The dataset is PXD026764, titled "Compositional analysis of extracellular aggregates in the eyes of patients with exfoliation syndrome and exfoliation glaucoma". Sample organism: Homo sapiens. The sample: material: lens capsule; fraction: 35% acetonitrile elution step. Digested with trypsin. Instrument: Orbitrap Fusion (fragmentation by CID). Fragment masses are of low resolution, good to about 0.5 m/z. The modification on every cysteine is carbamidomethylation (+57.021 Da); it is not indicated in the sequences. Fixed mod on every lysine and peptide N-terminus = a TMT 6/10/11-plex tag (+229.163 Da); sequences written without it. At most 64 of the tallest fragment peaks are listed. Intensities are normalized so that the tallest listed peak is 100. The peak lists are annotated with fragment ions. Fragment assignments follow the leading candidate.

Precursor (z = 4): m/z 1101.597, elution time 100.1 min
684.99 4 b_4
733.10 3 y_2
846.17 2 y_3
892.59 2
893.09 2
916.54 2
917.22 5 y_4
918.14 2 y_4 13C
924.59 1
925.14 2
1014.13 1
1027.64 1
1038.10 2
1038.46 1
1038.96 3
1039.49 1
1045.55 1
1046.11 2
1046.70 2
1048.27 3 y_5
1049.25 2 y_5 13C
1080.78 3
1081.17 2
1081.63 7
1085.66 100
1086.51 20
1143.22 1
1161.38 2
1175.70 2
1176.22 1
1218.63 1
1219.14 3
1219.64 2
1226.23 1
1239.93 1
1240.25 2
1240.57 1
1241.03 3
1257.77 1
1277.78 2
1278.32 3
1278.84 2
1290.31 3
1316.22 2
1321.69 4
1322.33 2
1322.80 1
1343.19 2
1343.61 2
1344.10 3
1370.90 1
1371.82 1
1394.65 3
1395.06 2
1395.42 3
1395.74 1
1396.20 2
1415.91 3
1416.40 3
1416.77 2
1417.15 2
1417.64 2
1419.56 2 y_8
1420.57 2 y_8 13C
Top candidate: QVLDNLTM[Oxidation]EKSDLEMQYETLQEELMALKK
Certainty: likely, 75%
Alternatives: QVLDNLTMEKSDLEM[Oxidation]QYETLQEELMALKK (long shot, 20%)
From protein: Keratin, type I cytoskeletal 9 (KRT9, P35527); Protein positions: 262-290; Species: Homo sapiens; Neutral mass: 4402.359 Da